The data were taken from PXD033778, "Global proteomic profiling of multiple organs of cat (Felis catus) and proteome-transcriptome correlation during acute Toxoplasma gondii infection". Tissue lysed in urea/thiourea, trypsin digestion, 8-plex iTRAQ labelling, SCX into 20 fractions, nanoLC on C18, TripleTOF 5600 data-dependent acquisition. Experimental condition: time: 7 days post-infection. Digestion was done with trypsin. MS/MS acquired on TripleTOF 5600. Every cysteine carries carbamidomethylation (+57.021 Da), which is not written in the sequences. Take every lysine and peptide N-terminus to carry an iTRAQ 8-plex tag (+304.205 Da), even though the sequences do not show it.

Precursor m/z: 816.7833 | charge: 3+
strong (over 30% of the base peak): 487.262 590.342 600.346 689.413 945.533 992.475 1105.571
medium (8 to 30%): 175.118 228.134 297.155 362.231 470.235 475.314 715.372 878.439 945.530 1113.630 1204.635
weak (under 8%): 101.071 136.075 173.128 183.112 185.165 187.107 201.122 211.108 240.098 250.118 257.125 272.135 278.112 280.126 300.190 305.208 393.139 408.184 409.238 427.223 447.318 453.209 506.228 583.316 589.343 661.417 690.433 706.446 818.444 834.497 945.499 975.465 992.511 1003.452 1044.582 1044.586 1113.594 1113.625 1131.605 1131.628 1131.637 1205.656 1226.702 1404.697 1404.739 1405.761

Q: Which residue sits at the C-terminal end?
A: R, that is, arginine.

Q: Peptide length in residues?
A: Its length is 19 residues.

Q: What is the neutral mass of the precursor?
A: M = (m/z − 1.00728) × 3 = 2447.328 Da.

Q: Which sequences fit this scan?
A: GIDVQQVSLVINYDLPTNR (firm)

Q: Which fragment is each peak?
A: 101.071 = imm(Q), 136.075 = imm(Y), 173.128 = internal SL-CO, 175.118 = y1, 183.112 = internal SL-H2O, 187.107 = internal VS, 201.122 = internal SL, 228.134 = internal VQ, 250.118 = internal NY-CO, 257.125 = internal QQ, 272.135 = y2-NH3, 278.112 = internal NY, 300.190 = internal VSL, 362.231 = b1, 393.139 = internal NYD, 447.318 = a2, 470.235 = y4-NH3, 475.314 = b2, 487.262 = y4, 583.316 = y5-NH3, 590.342 = b3, 600.346 = y5, 661.417 = a4, 689.413 = b4, 715.372 = y6, 878.439 = y7, 945.530 = b6, 975.465 = y8-NH3, 992.475 = y8, 1044.586 = b7, 1105.571 = y9, 1113.625 = b8-H2O, 1131.628 = b8, 1204.635 = y10, 1226.702 = b9-H2O, 1404.739 = y12

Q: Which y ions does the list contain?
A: y1, y4, y5, y6, y7, y8, y9, y10 and y12.